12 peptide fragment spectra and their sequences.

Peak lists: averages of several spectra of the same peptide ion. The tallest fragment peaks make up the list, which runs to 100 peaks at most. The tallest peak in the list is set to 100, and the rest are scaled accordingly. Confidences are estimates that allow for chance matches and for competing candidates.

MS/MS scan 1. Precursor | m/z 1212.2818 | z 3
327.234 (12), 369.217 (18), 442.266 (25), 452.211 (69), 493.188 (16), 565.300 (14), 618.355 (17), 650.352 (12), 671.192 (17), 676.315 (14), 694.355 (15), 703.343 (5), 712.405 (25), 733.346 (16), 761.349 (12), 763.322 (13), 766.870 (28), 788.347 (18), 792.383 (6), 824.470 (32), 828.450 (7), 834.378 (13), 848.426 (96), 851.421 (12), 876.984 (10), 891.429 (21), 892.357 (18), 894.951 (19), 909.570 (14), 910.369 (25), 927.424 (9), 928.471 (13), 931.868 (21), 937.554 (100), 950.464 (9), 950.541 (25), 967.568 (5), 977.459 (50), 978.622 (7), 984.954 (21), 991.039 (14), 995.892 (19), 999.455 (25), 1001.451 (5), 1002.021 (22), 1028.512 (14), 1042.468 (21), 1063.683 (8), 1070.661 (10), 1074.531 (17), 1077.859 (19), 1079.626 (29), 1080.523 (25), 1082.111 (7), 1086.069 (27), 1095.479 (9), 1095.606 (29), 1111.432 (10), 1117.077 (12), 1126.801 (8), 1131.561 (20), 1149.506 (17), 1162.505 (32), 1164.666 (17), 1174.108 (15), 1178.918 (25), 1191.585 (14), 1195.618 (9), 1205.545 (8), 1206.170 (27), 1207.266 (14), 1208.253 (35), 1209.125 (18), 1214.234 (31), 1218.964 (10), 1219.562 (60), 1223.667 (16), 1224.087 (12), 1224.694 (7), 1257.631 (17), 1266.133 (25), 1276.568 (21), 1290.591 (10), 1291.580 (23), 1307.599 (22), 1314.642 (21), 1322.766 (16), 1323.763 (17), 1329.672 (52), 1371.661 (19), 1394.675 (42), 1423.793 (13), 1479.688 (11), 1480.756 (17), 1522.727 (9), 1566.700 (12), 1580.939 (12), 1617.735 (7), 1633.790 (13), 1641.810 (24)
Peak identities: 452.211 y4, 565.300 y5, 848.426 y7, 977.459 y8, 1219.562 y10, 1290.591 y11, 766.870 y13^2, 1633.790 y14, 1042.468 y18^2, 824.470 b8, 937.554 b9, 1095.606 b11, 1223.667 b12, 1322.766 b13, 1423.793 b14, 733.346 y6-18, 694.355 b7-17, 909.570 a9, 442.266 int QILS, 493.188 int DFTE, 1323.763 b13+i
Call: LAGIDLQILSAQVTQSTDFTELANQEPWLSSMK
Probability: 90%
Competing matches: none close
Modified residues: none
Backbone bonds with an ion: 15 of 32
Order taken from the database: L1-I8, S10-A11, S16-F19, E21-L22, N24-Q25, P27-W28, S30-K33

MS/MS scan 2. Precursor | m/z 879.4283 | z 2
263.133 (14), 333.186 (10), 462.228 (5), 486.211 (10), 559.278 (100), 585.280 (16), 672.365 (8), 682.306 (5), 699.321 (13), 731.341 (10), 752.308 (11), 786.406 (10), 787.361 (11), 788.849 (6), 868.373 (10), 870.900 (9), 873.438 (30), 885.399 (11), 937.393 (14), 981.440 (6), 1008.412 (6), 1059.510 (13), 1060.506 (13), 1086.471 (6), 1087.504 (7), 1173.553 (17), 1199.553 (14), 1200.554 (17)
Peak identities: 333.186 y2, 462.228 y3, 559.278 y4, 672.365 y5, 786.406 y6, 873.438 y7, 1059.510 y8, 1173.553 y9, 787.361 y13^2, 486.211 b5, 585.280 b6, 699.321 b7, 885.399 b8, 1086.471 b10, 1199.553 b11, 868.373 b8-17, 870.900 p-17^2, 1060.506 y8+i, 1200.554 b11+i
Call: LAEGDVNWSNIPEWK
Probability: 99%
Competing matches: none close
Modified residues: none
Backbone bonds with an ion: 10 of 14
Order taken from the database: L1-A2, E3-D5, W14-K15

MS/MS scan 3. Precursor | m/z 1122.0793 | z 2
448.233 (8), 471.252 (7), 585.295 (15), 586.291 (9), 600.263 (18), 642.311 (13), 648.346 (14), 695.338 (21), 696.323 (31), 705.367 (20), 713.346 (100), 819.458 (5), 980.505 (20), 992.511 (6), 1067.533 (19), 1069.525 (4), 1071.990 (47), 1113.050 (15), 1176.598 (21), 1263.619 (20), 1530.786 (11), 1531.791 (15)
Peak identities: 448.233 y4, 648.346 y6, 705.367 y7, 992.511 y10, 1176.598 y12, 1263.619 y13, 1530.786 y16, 585.295 b7, 642.311 b8, 713.346 b9, 980.505 b12, 1067.533 b13, 695.338 b9-18, 696.323 b9-17, 1113.050 p-18^2, 586.291 b7+i, 1531.791 y16+i
Call: IGANSAAGAPGLSPSSSIGSLTAEK
Probability: 90%
Competing matches: none close
Modified residues: none
Backbone bonds with an ion: 9 of 24
Order taken from the database: I1-A7, P10-L12, P14-S15, S16-I18, S20-L21, T22-K25

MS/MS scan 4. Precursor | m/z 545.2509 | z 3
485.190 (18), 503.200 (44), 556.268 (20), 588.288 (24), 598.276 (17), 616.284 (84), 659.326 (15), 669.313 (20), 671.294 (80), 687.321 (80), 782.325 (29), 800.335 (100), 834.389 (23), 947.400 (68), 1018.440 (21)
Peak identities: 556.268 y4, 671.294 y5, 800.335 y6, 947.400 y7, 1018.440 y8, 503.200 b5, 616.284 b6, 687.321 b7, 834.389 b8, 782.325 y6-18, 485.190 b5-18, 598.276 b6-18, 669.313 b7-18, 588.288 a6, 659.326 a7
Call: KDDGSIAFEN[+0.9840]DFFK
Probability: 90%
Competing matches: none close
Modified residues: deamidation on N10
Backbone bonds with an ion: 6 of 13
Order taken from the database: K1-S5, D11-K14

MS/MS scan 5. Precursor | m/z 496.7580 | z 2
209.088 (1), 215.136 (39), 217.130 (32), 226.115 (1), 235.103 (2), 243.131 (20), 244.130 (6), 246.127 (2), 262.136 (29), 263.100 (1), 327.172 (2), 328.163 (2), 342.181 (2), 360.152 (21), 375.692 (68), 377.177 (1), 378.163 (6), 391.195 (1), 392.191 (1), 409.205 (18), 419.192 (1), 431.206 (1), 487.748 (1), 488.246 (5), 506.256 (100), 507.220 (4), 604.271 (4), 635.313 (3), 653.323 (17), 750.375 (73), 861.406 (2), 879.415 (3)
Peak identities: 262.136 y2, 409.205 y3, 506.256 y4, 653.323 y5, 750.375 y6, 375.692 y6^2, 879.415 y7, 243.131 b2, 244.130 y2-18, 391.195 y3-18, 488.246 y4-18, 635.313 y5-18, 861.406 y7-18, 431.206 y7-18^2, 215.136 a2, 487.748 p-18^2, 235.103 int FD-28, 263.100 int FD, 342.181 int PFP, 360.152 int PFD, 392.191 int FPF, 507.220 int FPFD, 604.271 int PFPFD
Call: LEPFPFDK
Probability: 99%
Competing matches: none close
Modified residues: none
Backbone bonds with an ion: 6 of 7
Protein: Beta-amylase (BMY1, P55005)
Protein positions: 475-482
Order taken from the database: D7-K8

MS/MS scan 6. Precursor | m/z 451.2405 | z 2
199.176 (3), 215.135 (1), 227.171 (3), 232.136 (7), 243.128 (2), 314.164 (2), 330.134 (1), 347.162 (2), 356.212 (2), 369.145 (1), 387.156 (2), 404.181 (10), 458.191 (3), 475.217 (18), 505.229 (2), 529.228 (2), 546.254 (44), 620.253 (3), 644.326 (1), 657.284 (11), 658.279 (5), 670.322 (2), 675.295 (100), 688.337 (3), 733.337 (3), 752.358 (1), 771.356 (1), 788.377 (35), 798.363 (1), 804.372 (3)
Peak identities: 232.136 y2, 347.162 y3, 404.181 y4, 475.217 y5, 546.254 y6, 675.295 y7, 788.377 y8, 227.171 b2, 356.212 b3, 670.322 b7, 330.134 y3-17, 387.156 y4-17, 458.191 y5-17, 529.228 y6-17, 657.284 y7-18, 771.356 y8-17, 199.176 a2, 215.135 int LE-28, 243.128 int LE, 314.164 int LEA, 658.279 y7-18+i
Call: ILEAAGDGR
Probability: 99%
Competing matches: none close
Modified residues: none
Backbone bonds with an ion: 7 of 8
Protein: Methylenetetrahydrofolate reductase (NADH) 1 (Q9SE94)
Protein positions: 7-15
Order taken from the database: G8-R9

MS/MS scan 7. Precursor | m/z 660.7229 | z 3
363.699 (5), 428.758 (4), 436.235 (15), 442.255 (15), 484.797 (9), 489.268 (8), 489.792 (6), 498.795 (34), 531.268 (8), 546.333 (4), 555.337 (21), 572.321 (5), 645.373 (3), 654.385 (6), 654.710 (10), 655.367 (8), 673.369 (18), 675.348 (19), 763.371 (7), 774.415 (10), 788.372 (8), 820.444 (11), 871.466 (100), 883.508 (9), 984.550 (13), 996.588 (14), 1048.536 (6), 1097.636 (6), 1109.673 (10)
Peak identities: 489.268 y4, 675.348 y5, 774.415 y6, 871.466 y7, 436.235 y7^2, 984.550 y8, 1097.636 y9, 654.385 y11^2, 572.321 b5, 673.369 b6, 883.508 b8, 442.255 b8^2, 996.588 b9, 498.795 b9^2, 1109.673 b10, 555.337 b10^2, 489.792 b9-18^2, 546.333 b10-18^2, 645.373 a6, 654.710 p-18^3
Call: HLAIHTPIIIPVWSQVR
Probability: 99%
Competing matches: none close
Modified residues: none
Backbone bonds with an ion: 8 of 16
Order taken from the database: H1-H5, P7-I8, S14-R17

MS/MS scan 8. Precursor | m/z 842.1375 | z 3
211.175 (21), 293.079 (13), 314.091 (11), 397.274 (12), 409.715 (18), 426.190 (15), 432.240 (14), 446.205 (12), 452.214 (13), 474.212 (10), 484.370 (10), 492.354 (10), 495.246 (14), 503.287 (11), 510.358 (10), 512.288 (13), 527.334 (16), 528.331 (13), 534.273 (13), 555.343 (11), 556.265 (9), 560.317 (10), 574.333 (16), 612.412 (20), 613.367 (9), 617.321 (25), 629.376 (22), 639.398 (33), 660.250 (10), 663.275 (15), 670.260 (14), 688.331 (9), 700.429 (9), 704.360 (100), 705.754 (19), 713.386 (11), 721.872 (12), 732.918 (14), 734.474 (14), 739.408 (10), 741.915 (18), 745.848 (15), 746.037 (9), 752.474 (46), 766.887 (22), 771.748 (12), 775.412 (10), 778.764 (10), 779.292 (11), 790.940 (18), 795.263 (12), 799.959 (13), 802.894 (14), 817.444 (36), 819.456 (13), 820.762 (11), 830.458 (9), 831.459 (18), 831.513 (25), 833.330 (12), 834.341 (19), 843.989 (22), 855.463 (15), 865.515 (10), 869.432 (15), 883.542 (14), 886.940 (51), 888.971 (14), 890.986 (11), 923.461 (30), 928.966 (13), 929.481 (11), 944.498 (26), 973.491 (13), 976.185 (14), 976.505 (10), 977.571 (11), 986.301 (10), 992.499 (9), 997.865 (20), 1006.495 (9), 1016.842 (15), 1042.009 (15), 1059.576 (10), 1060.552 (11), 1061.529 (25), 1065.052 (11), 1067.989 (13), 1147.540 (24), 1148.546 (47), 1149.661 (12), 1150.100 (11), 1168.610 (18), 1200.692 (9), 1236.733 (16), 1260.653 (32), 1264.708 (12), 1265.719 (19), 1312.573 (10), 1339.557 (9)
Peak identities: 503.287 y4, 617.321 y5, 704.360 y6, 817.444 y7, 1060.552 y9, 1147.540 y10, 1260.653 y11, 886.940 y16^2, 1149.661 y21^2, 397.274 b4, 510.358 b5, 639.398 b6, 752.474 b7, 977.571 b9, 1264.708 b12, 492.354 b5-18, 734.474 b7-18, 831.513 b8-18, 1236.733 a12, 1265.719 b12+i
Call: ILGLLELPQTSVISDQISNLSQR
Probability: 99%
Competing matches: none close
Modified residues: none
Backbone bonds with an ion: 13 of 22
Order taken from the database: G3-L4, P8-Q9, T10-V12, D15-Q16, L20-R23

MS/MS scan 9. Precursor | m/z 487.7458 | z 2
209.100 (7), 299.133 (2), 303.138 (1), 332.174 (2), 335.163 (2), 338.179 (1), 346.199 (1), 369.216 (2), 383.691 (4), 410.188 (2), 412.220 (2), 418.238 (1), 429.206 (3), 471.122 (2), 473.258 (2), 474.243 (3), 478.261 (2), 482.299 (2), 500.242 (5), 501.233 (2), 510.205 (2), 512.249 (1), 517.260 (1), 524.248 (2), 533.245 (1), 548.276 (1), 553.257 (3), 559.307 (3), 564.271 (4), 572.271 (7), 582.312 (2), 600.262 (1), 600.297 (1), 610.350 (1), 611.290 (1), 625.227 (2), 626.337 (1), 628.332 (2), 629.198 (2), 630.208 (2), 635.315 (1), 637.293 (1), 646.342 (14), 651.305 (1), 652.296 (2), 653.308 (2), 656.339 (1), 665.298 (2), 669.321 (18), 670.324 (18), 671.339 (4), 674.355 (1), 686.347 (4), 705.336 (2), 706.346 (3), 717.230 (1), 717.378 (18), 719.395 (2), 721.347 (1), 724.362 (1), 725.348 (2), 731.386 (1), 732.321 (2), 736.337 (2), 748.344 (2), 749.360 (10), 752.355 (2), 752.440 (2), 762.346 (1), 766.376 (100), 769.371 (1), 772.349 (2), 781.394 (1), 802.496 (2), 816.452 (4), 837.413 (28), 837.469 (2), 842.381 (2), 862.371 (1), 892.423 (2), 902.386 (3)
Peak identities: 338.179 y2, 501.233 y3, 572.271 y4, 669.321 y5, 335.163 y5^2, 766.376 y6, 383.691 y6^2, 837.413 y7, 209.100 b2, 474.243 b5, 637.293 b6, 652.296 y5-17, 749.360 y6-17, 429.206 int PPAY
Call: HAPPAYYR
Probability: 99%
Competing matches: none close
Modified residues: none
Backbone bonds with an ion: 6 of 7
Order taken from the database: Y7-R8

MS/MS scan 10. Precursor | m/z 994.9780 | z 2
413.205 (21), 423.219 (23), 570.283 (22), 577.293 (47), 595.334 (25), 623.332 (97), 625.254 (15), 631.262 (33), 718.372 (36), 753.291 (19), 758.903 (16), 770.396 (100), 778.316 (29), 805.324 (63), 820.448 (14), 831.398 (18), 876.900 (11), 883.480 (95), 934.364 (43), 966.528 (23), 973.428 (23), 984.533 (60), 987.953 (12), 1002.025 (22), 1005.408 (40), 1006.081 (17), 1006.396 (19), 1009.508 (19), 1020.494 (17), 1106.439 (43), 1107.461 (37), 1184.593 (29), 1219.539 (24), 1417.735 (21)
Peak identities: 631.262 y6, 805.324 y8, 934.364 y9, 1005.408 y10, 1106.439 y11, 1219.539 y12, 413.205 b4, 623.332 b6, 770.396 b7, 883.480 b8, 984.533 b9, 1184.593 b11, 966.528 b9-18, 595.334 a6, 423.219 int PDPI, 570.283 int PDPIF, 1006.396 y10+i
Call: ISPDPIFLTAESSSTGGFY
Probability: 90%
Competing matches: none close
Modified residues: none
Backbone bonds with an ion: 8 of 18
Order taken from the database: I1-D4, P5-I6, S14-Y19

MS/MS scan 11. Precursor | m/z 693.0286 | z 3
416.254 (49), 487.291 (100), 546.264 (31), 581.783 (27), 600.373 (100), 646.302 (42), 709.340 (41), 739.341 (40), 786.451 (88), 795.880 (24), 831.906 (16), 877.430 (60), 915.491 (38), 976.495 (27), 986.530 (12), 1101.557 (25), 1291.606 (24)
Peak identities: 416.254 y4, 487.291 y5, 600.373 y6, 786.451 y7, 915.491 y8, 986.530 y9, 1101.557 y10, 709.340 b7, 877.430 b9, 976.495 b10, 546.264 b11^2, 581.783 b12^2, 1291.606 b13, 646.302 b13^2, 739.341 b14^2, 795.880 b15^2
Call: KPGDPVDPAVDAEWIAGIAR
Probability: 90%
Competing matches: none close
Modified residues: none
Backbone bonds with an ion: 9 of 19
Order taken from the database: K1-D7, P8-A9, G17-R20

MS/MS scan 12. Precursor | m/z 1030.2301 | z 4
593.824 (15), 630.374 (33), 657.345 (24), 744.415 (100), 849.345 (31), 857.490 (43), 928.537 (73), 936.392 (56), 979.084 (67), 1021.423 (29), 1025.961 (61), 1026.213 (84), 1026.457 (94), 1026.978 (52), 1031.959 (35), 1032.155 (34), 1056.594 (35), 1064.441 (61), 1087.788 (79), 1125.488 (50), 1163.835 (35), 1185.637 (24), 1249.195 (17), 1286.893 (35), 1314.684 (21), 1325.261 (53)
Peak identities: 630.374 y5, 744.415 y6, 857.490 y7, 928.537 y8, 1056.594 y9, 1185.637 y10, 657.345 y11^2, 1021.423 b26^3, 1087.788 b28^3, 1125.488 b29^3, 1249.195 b32^3, 1286.893 b33^3, 1025.961 p-17^4, 1026.213 p-17^4+i, 1026.457 p-17^4+2i
Call: HSSGDADNC[+57.0215]FSLDHPFHQELYSFIQEQALNQELIK
Probability: 90%
Competing matches: none close
Modified residues: carbamidomethylation on C9
Backbone bonds with an ion: 9 of 34
Order taken from the database: H1-I24, Q31-E32, I34-K35

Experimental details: In terms of species, the sample is from Zea mays. The spectra were recorded with CID fragmentation.